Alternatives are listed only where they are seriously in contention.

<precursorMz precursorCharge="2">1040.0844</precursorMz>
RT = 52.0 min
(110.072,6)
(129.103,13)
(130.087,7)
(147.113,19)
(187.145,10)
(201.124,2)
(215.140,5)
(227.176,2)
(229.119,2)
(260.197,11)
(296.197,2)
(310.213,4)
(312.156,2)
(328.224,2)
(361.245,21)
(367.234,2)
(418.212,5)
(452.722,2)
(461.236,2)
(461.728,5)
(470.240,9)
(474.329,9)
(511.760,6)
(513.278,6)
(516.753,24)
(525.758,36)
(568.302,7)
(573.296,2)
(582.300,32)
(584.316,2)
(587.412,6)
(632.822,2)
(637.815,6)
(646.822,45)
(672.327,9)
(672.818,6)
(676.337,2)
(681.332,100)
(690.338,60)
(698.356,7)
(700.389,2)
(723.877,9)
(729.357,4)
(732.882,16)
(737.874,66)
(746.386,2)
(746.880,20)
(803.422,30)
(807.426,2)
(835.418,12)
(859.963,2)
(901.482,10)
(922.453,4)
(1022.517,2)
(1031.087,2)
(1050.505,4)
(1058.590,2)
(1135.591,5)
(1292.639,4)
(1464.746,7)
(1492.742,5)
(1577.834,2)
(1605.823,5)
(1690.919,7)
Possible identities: {"RGLGEAGGHSQIESILITIK": "very high, 99%"}
Molecular formula: C90H155N27O29
Theoretical neutral mass: 2078.1484 Da
Bonds covered: 14 of 19
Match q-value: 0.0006
Neutral mass: 2078.154 Da
Order taken from the database: R1-E5
Explained peaks:
  681.33 b8-NH3+
  737.87 b15-H2O++
  690.34 b14++
  646.82 b13++
  525.76 b11++
  582.30 b12++
  803.42 b16++
  516.75 b11-H2O++
  361.25 y3+
  746.88 b15++
  147.11 y1+
  129.10 y1-H2O+
  835.42 b9+
  260.20 y2+
  901.48 b18-H2O++
  187.15 int IT-CO
  474.33 y4+
  698.36 b8+
  130.09 y1-NH3+
  513.28 b5+
  637.82 b13-H2O++
  110.07 imm H
  587.41 y5+
  461.73 b10++
  1492.74 b15+
  215.14 int IT
  1605.82 b16+
  1292.64 b13+
  1050.51 b11+
  922.45 b10+
  310.21 int LIT-H2O
  452.72 b10-H2O++
  227.18 int IL
  1577.83 a16+
  859.96 b17++
  1022.52 a11+
  328.22 int LIT
  807.43 a9+
  1031.09 prec-H2O++
  584.32 b6+
  201.12 int SI
  573.30 b12-H2O++

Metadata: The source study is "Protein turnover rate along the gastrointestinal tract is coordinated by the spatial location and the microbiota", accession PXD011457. The biological source of the sample is Mus musculus. Sample conditions: treatment: germ-free. The digesting enzyme was trypsin. Fragment ions were generated by HCD.